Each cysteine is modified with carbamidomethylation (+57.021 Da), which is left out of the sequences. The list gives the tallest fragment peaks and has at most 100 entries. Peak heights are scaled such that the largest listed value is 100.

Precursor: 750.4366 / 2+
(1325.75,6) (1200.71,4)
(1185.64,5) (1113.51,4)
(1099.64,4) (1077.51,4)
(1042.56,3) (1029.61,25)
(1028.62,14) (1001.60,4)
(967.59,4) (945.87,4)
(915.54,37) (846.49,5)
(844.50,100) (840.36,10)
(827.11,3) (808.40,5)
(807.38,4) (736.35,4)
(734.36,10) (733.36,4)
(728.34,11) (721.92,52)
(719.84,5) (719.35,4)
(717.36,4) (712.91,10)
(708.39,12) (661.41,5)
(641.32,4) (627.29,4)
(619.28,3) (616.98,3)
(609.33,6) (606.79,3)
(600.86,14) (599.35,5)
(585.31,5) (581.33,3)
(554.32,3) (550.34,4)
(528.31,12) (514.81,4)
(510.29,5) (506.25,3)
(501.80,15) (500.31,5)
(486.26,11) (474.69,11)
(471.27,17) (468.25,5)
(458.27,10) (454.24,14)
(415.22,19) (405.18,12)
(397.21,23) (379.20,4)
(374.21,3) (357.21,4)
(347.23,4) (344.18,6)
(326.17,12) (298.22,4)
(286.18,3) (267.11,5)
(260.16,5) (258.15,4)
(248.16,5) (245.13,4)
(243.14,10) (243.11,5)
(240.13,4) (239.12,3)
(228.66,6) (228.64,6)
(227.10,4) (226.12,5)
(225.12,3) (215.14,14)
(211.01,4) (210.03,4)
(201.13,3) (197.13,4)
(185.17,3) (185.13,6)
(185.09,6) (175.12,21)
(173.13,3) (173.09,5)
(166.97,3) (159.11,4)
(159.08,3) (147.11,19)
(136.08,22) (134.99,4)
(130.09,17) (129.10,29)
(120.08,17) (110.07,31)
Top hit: LAIAERYLVPQAR, 99%
Mods: none; Elemental formula: C68H114N20O18; Precursor mass error: -2.2 ppm; Bond coverage: 6 of 12; Source protein: Lon protease homolog, mitochondrial (Lonp1, Q8CGK3); Protein positions: 656-668; Taxon: Mus musculus; Precursor neutral mass: 1498.859 Da
Peaks accounted for:
- 175.12: y1 +R
- 471.27: y4 +PQA
- 846.49: y7 +YLV
- 501.80: y8 2+ +R
- 185.13: b2 +LA
- 298.22: b3 +I
- 1029.61: b9
- 1325.75: b12 +PQA
- 454.24: y4-NH3
- 1185.64: y10-NH3
- 136.08: imm(Y)

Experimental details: The analysed material came from Mus musculus. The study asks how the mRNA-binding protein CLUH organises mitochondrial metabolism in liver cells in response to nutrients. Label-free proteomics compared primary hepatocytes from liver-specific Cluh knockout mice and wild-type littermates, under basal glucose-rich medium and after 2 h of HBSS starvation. Experimental condition: material: primary hepatocytes; genotype: liver-specific Cluh knockout. Proteins were digested with trypsin. The spectra come from Q Exactive, and fragmentation was by HCD.